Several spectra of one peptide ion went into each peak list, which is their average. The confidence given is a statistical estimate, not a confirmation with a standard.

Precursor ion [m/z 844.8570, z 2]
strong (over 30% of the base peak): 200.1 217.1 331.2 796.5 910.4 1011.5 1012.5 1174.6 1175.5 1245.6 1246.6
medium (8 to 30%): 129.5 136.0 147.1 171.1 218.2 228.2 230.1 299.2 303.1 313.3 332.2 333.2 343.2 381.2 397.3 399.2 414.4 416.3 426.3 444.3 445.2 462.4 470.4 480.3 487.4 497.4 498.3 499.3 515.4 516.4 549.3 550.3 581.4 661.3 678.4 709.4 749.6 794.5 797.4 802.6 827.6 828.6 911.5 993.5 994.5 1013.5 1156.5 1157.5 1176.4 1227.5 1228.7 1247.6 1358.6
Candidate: TDNLAYTNSC[+57.0215]SEDAK - 0.99
Chemical formula: C67H105N19O30S; Order not fixed by the main ion series: none
Fragment annotation: 147.1: y1+; 218.2: y2+; 333.2: y3+; 462.4: y4+; 549.3: y5+; 709.4: y6+; 796.5: y7+; 910.4: y8+; 1011.5: y9+; 1174.6: y10+; 1245.6: y11+; 1358.6: y12+; 794.5: y14++; 217.1: b2+; 331.2: b3+; 444.3: b4+; 515.4: b5+; 678.4: b6+; 1227.5: b11+; 200.1: y2-H2O+; 993.5: y9-H2O+; 1156.5: y10-H2O+; 313.3: b3-H2O+; 426.3: b4-H2O+; 497.4: b5-H2O+; 498.3: b5-NH3+; 661.3: b6-NH3+; 303.1: a3+; 416.3: a4+; 487.4: a5+; 499.3: b5-NH3+ isotope; 516.4: b5+ isotope; 797.4: y7+ isotope; 911.5: y8+ isotope; 1012.5: y9+ isotope; 1175.5: y10+ isotope; 1246.6: y11+ isotope

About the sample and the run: Sample source (organism): Zea mays. Fragmentation mode: HCD. Expect fragment mass errors of up to 0.5 m/z.